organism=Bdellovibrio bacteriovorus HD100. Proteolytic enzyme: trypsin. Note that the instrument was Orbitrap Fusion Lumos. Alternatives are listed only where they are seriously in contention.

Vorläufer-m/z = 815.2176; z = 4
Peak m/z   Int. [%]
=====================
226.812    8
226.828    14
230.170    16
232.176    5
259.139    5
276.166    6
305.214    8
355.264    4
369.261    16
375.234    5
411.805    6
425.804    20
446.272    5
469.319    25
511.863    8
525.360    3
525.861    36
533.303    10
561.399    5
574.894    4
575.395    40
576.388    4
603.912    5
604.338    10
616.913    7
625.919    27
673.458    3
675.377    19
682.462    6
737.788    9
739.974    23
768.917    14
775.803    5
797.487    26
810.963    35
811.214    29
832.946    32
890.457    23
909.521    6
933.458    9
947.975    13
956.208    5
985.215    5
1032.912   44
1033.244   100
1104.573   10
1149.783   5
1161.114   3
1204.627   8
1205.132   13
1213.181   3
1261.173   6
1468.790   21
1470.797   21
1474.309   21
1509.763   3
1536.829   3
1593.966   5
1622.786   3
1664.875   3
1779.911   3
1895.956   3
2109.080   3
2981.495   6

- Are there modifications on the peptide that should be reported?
  Yes. Modification entry: a TMTpro tag on the N-terminus, a TMTpro tag on K1 and a TMTpro tag on K12.

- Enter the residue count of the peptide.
  It contains 22 residues.

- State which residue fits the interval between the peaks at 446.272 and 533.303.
  A gap of 87.031 fits serine (S), residue mass 87.032.

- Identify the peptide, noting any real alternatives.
  1) [TMTpro]-K[TMTpro]ISLVTLDDQGK[TMTpro]NEEAASAVTR (confident)

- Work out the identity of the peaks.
  y2 276.17, y3 375.23, y4 446.27, y5 533.30, y6 604.34, y7 675.38, y9 933.46, y12 1536.83, y12^2 768.92, y13 1664.88, y13^2 832.95, y14 1779.91, y14^2 890.46, y15^2 947.98, y17 2109.08, y18^2 1104.57, y19^2 1161.11, y20^2 1204.63, y21^2 1261.17, b1^2 369.26, b2^2 425.80, b3^2 469.32, b4^2 525.86, b5 1149.78, b5^2 575.40, b6^2 625.92, b7^2 682.46, b8^2 739.97, b9 1593.97, b9^2 797.49, b12^3 737.79, b13^3 775.80, y2-17 259.14, b6-18^2 616.91, b7-18^2 673.46, parent-17^4 810.96, whole tag 305.21, parent-17^4 M+1 811.21, y20^2 M+1 1205.13